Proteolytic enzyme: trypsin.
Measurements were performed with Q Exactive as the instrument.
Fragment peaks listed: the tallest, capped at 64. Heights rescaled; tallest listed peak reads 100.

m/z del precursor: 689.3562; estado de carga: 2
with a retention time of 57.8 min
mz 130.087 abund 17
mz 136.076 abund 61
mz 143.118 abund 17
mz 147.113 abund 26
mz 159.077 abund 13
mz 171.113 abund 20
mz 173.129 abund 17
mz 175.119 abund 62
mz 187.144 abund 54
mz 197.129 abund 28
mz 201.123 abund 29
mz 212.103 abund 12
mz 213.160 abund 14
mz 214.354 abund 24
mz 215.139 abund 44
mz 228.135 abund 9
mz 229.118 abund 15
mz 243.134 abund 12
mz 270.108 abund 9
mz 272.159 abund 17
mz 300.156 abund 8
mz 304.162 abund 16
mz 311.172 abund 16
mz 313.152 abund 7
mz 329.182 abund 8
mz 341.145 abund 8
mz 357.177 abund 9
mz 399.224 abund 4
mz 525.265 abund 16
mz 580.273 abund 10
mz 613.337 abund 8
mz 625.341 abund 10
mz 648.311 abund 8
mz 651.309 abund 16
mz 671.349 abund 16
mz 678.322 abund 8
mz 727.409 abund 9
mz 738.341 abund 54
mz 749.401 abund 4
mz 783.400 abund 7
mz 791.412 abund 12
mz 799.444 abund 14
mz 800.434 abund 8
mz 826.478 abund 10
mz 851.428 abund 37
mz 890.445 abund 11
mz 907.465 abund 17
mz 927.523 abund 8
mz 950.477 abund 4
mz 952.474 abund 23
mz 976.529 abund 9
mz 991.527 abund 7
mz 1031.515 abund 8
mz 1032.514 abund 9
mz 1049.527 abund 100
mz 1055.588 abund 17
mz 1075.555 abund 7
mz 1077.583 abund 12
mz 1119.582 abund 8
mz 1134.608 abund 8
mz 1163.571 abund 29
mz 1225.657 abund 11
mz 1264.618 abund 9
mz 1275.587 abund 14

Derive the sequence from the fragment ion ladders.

A precursor at m/z 689.3562 with charge 2+ means a neutral mass of 1376.698 Da.

Reading from the C-terminal end, the y series starts at water plus a proton (19.018):
y1 175.119: +156.101 = R
y2 304.162: +129.043 = E
y4 580.273: +276.111 = perhaps E + F (order unknown)
y5 651.309: +71.036 = A
y6 738.341: +87.032 = S
y7 851.428: +113.087 = L/I
y8 952.474: +101.046 = T
y9 1049.527: +97.053 = P
y10 1163.571: +114.044 = N
y11 1264.618: +101.047 = T
Delta mass, final y ion to intact peptide (MH+): 113.09 = L/I

b ions read from the N-terminal end; the starting point is a proton (1.007):
b2 215.139: +214.132 = perhaps L/I + T (order unknown)
b3 329.182: +114.043 = N

From these steps alone: LTNPTLSA[276.111]ER. L = Leu or Ile.

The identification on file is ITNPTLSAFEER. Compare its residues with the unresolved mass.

- FE: calculated 276.111, observed 276.111
The whole peptide comes to 1376.694 Da, against 1376.698 measured.

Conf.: 99%
Matched peaks: y9 at 1049.527, y1 at 175.119, y6 at 738.341, a2 at 187.144, b2 at 215.139, y7 at 851.428, int(LS) at 201.123, y10 at 1163.571, b2-H2O at 197.129, y8 at 952.474, int(LS-CO) at 173.129, int(LSA) at 272.159, b3-H2O at 311.172, y9++ at 525.265, y5 at 651.309, y2 at 304.162, int(SA) at 159.077, int(NP) at 212.103, y4 at 580.273, y9-H2O M+1 at 1032.514, y11 at 1264.618, y9-H2O at 1031.515, b3 at 329.182, int(TNP) at 313.152, int(PTLS) at 399.224